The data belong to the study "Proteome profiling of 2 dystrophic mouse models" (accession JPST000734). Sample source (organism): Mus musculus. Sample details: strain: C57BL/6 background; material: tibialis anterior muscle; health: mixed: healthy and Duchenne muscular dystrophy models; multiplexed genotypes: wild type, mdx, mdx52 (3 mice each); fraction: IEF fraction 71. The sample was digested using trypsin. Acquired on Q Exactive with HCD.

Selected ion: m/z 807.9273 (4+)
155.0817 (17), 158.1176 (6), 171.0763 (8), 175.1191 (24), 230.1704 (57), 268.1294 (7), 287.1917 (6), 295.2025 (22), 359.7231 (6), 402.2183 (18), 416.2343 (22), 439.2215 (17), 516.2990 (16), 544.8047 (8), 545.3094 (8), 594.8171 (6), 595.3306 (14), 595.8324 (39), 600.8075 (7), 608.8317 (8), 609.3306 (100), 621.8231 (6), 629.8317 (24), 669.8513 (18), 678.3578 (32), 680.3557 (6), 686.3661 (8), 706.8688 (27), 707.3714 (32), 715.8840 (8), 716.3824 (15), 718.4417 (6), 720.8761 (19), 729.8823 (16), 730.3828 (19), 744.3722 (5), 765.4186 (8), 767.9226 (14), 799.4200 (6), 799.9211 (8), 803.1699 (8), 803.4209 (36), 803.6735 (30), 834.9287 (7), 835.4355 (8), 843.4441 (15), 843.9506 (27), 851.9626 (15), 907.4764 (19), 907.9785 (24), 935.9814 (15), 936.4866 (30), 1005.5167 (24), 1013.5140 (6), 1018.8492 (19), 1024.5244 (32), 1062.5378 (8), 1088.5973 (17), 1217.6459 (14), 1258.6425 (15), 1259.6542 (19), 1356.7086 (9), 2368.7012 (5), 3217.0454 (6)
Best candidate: no confident match
Precursor neutral mass: 3227.680 Da